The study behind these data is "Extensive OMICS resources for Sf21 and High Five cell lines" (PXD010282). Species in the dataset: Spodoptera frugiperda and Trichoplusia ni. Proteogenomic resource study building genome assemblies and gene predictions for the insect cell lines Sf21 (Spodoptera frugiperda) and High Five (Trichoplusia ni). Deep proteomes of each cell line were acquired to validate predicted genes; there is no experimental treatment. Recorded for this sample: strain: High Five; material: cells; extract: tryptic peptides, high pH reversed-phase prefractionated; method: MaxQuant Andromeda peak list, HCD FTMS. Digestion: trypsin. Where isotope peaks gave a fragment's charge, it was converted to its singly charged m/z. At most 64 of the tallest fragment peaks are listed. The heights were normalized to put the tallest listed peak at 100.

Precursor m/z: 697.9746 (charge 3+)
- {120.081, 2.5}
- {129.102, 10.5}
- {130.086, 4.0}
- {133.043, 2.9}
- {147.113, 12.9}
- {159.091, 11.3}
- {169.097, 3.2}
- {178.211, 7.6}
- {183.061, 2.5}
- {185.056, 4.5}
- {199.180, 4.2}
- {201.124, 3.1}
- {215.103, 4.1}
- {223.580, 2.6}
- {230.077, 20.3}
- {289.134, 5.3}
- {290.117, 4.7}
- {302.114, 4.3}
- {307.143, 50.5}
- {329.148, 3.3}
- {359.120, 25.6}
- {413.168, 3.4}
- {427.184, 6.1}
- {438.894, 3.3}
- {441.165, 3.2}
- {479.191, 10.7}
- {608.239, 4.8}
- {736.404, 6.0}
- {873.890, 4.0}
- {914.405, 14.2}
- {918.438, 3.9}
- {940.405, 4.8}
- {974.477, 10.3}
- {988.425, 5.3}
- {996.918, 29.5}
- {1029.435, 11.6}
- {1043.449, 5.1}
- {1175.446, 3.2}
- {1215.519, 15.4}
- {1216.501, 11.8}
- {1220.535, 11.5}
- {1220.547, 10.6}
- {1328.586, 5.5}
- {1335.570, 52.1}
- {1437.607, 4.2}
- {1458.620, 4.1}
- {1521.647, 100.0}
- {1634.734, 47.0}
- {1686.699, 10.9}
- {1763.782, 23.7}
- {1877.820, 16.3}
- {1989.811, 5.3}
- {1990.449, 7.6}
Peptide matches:
- VN(+0.98)NELWDMDRPLEGDC(+57.02)K (prob. 0.98)
Mods: deamidation on N2 and carbamidomethylation on C16
Chemical formula: C87H134N24O32S2
Calculated mass: 2090.9037 Da
Intensity explained: 74%
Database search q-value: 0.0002
Observed mass: 2090.902 Da
Order not fixed by the main ion series: M8-D9, R10-L12, G14-D15
What each peak is: 147.11: y1, 307.14: y2, 479.19: y4, 608.24: y5, 974.48: y8, 1220.54: y10, 1335.57: y11, 1521.65: y12, 1634.73: y13, 1763.78: y14, 1877.82: y15, 996.92: y16^2, 215.10: b2, 329.15: b3, 129.10: y1-18, 130.09: y1-17, 289.13: y2-18, 290.12: y2-17, 873.89: y14-17^2, 988.43: y16-17^2, 441.17: b4-17, 230.08: internal N(+0.98)N, 302.11: internal WD, 359.12: internal N(+0.98)NE, 133.04: immonium C(cam), 159.09: immonium W